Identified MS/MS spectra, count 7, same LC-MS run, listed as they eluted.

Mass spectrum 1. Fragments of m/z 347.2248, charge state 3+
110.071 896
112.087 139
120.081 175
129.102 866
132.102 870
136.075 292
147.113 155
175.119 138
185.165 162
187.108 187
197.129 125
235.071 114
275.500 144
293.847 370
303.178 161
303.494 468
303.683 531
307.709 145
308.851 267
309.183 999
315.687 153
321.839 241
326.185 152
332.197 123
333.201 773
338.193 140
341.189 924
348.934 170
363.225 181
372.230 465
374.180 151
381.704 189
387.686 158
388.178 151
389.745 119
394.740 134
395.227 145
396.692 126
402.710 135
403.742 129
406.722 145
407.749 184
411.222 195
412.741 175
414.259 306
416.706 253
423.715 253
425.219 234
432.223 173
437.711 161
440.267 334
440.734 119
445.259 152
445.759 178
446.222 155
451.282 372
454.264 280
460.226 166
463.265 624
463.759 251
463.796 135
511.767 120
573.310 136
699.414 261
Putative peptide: IVKDLAKPR
Confidence in the match: 0.85
Protein: Prolyl 4-hydroxylase subunit alpha-1 (P4HA1, P13674)
Annotated peaks: 112.087 immonium R-NH3 | 175.119 y1 | 185.165 a2 | 414.259 y7 2+ | 463.796 y8 2+ | 699.414 y6

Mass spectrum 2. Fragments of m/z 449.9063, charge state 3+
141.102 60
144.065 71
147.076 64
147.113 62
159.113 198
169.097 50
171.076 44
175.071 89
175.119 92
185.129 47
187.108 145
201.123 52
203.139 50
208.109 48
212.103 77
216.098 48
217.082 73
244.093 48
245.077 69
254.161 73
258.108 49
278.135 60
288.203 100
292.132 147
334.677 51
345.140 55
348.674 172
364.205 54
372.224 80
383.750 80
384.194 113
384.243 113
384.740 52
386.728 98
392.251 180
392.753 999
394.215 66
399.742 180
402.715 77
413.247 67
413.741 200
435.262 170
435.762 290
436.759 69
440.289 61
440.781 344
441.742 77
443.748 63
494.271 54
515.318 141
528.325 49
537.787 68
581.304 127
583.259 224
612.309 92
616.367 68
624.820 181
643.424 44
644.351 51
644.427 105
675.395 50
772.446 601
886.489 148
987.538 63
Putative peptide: VSSSTNPFRPQK
Confidence in the match: 0.99
Annotated peaks: 147.113 y1 | 159.113 a2 | 169.097 b2-H2O | 187.108 b2 | 372.224 y3 | 386.728 y6 2+ | 443.748 y7 2+ | 494.271 y8 2+ | 528.325 y4 | 537.787 y9 2+ | 581.304 y10 2+ | 624.820 y11 2+ | 675.395 y5 | 772.446 y6 | 886.489 y7 | 987.538 y8

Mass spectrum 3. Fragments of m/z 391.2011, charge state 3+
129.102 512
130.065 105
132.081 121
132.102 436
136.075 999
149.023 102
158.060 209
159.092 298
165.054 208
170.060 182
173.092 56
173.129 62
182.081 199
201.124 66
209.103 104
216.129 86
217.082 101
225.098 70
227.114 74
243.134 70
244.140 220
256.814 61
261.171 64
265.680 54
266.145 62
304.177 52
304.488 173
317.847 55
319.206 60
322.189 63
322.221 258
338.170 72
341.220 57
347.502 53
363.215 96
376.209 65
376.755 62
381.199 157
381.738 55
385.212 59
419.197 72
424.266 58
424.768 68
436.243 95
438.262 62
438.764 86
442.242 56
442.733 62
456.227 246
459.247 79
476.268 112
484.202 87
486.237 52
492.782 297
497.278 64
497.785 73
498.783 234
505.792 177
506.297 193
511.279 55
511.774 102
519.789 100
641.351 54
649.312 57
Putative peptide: HALHISHDEL
Confidence in the match: 0.90
Protein: Protein canopy homolog 2 (CNPY2, Q9Y2B0)
Annotated peaks: 132.102 y1 | 209.103 b2 | 243.134 y2-H2O | 304.177 b3-H2O | 322.189 b3 | 456.227 b8 2+ | 459.247 b4 | 641.351 b6-H2O

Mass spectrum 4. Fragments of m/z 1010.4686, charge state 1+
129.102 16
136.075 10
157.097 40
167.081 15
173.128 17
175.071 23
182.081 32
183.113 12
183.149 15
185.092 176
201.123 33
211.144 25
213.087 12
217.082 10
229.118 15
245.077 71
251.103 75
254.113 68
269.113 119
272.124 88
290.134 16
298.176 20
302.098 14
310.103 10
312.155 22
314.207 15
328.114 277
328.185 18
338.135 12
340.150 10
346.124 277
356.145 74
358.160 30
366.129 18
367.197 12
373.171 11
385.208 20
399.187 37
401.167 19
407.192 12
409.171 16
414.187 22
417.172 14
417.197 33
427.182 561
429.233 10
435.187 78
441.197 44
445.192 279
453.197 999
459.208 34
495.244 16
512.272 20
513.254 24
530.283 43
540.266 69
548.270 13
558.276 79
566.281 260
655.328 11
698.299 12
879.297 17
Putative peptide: DETVLPSSY
Confidence in the match: 0.99
Annotated peaks: 136.075 immonium Y | 157.097 int(PS-CO) | 167.081 int(PS-H2O) | 173.128 int(TV-CO) | 175.071 int(SS) | 182.081 y1 | 183.113 int(TV-H2O) | 183.149 int(LP-CO) | 185.092 int(PS) | 201.123 int(TV) | 211.144 int(LP) | 217.082 a2 | 245.077 b2 | 251.103 y2-H2O | 254.113 int(PSS-H2O) | 269.113 y2 | 272.124 int(PSS) | 298.176 int(LPS) | 314.207 int(TVL) | 338.135 y3-H2O | 346.124 b3 | 356.145 y3 | 385.208 int(LPSS) | 417.197 a4 | 427.182 b4-H2O | 435.187 y4-H2O | 445.192 b4 | 453.197 y4 | 530.283 a5 | 540.266 b5-H2O | 548.270 y5-H2O | 558.276 b5 | 566.281 y5 | 655.328 b6

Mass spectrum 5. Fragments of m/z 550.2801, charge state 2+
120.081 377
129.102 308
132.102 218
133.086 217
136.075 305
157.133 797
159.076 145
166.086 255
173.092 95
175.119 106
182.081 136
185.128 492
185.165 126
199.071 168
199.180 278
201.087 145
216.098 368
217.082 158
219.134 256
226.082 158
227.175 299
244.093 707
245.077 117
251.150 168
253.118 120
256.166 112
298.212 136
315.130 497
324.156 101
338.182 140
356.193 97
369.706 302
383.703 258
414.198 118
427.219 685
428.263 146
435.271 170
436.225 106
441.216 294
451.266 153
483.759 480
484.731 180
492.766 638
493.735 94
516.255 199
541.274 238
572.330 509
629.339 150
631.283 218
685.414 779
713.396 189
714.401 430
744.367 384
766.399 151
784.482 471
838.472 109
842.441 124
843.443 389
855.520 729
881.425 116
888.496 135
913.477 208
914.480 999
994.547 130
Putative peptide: DPFRDLHSL
Confidence in the match: 0.99
Protein: CDK5 regulatory subunit-associated protein 2 (CDK5RAP2, Q96SN8)
Annotated peaks: 120.081 immonium F | 132.102 y1 | 219.134 y2 | 338.182 y3-H2O | 356.193 y3 | 441.216 b7 2+ | 451.266 y4-H2O | 483.759 y8-H2O 2+ | 484.731 b8 2+ | 492.766 y8 2+ | 516.255 b4 | 541.274 prec-H2O 2+ | 629.339 int(PFRDL) | 631.283 b5 | 744.367 b6 | 766.399 int(PFRDLH) | 881.425 b7

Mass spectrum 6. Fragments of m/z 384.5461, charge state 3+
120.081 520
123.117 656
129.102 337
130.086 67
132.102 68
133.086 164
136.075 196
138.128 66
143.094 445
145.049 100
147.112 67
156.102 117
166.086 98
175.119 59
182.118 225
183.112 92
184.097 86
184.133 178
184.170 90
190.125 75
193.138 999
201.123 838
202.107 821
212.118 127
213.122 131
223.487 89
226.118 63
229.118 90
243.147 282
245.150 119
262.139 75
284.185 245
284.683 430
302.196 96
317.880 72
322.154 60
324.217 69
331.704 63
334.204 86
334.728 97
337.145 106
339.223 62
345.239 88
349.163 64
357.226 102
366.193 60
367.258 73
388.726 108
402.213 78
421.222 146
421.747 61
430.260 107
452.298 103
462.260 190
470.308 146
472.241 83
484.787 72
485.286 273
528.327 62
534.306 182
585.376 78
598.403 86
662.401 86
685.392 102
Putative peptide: DLFNKLVM[Oxidation]R
Confidence in the match: 0.99
Annotated peaks: 120.081 immonium F | 175.119 y1 | 201.123 a2 | 229.118 b2 | 322.154 y2 | 331.704 y5 2+ | 357.226 y3-CH4SO | 388.726 y6 2+ | 421.222 y3 | 430.260 y7-CH4SO 2+ | 462.260 y7 2+ | 470.308 y4-CH4SO | 534.306 y4 | 598.403 y5-CH4SO | 662.401 y5

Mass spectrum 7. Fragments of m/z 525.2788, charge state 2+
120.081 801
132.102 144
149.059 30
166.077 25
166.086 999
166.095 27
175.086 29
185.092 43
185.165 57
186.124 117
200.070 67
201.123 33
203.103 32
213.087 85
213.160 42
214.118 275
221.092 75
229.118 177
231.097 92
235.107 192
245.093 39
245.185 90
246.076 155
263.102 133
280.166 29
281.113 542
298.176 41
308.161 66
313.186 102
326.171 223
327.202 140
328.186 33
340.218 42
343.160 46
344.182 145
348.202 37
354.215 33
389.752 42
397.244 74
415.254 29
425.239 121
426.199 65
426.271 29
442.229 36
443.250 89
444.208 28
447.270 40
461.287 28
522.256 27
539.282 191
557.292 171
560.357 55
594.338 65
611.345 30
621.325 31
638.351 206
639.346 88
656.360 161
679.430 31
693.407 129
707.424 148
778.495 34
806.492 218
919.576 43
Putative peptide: ETIVNVLDF
Confidence in the match: 0.99
Annotated peaks: 120.081 immonium F | 166.086 y1 | 185.165 int(IV-CO) | 186.124 int(VN-CO) | 201.123 int(LD-CO) | 203.103 a2 | 213.087 b2-H2O | 213.160 int(IV) | 214.118 int(VN) | 229.118 int(LD) | 231.097 b2 | 263.102 y2-H2O | 281.113 y2 | 313.186 int(VNV) | 326.171 b3-H2O | 327.202 int(IVN) | 328.186 int(VLD) | 344.182 b3 | 415.254 a4 | 425.239 b4-H2O | 426.271 int(IVNV) | 442.229 int(NVLD) | 443.250 b4 | 539.282 b5-H2O | 557.292 b5 | 638.351 b6-H2O | 656.360 b6

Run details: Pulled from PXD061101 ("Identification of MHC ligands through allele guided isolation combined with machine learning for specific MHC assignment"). Source species: Homo sapiens. The study tests how the acetonitrile concentration used to elute MHC class I ligands from C18 cartridges changes which ligands are recovered, including modified peptides and allele-specific ligands. Immunoprecipitated MHC eluates from one cell line lysate were split and eluted with 5%, 20%, 35%, 50% acetonitrile or a sequential mix. The data also support a new MHC class I ligand prediction algorithm. Recorded for this sample: strain: LP-1; material: cell line MHC class I immunopeptides; extract: 35% acetonitrile C18 elution. These are peptides measured without any protease digest. The instrument in this experiment was Q Exactive; ions were fragmented by HCD.